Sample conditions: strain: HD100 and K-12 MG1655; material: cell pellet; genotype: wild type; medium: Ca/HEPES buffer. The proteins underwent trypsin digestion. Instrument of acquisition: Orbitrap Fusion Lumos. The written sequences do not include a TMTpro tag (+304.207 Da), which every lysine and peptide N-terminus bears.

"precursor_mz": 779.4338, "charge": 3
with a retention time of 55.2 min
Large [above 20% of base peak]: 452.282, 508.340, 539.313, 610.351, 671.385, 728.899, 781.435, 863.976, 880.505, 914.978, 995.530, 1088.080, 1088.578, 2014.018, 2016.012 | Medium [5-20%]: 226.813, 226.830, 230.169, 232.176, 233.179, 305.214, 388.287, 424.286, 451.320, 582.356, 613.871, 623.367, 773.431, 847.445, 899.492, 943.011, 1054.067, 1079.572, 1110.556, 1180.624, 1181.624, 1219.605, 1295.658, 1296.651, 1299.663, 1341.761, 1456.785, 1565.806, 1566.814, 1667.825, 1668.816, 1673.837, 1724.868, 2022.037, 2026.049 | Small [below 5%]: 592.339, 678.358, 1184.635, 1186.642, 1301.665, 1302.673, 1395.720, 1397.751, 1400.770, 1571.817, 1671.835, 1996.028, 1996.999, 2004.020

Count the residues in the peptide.
Peptide length = 14 residues.

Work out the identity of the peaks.
ion	m/z
y1+ +K	451.320
y2+ +G	508.340
y3+ +D	623.367
y5+ +GT	781.435
y6+ +V	880.505
y7+ +D	995.530
y8+ +D	1110.556
y11++ +PSK	863.976
y12++ +A	899.492
y13++ +S	943.011
b1+ +F	452.282
b2+ +S	539.313
b3+ +A	610.351
b6++ +PSK	613.871
b7+ +D	1341.761
b7++	671.385
b8+ +D	1456.785
b8++	728.899
b12++	914.978
b3-H2O+	592.339
a1+	424.286
a3+	582.356
parent-H2O+++	773.431
internal PSKDD	847.445
intact tag	305.214

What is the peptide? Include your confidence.
FSAPSKDDVGTDGK
Estimated probability: 99%

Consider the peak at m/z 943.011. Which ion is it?
m/z 943.011 corresponds to y13++, i.e. the last 13 residues (SAPSKDDVGTDGK), charge 2+.

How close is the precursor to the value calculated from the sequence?
Against the calculated m/z of 779.4353, the error is -1.9 ppm.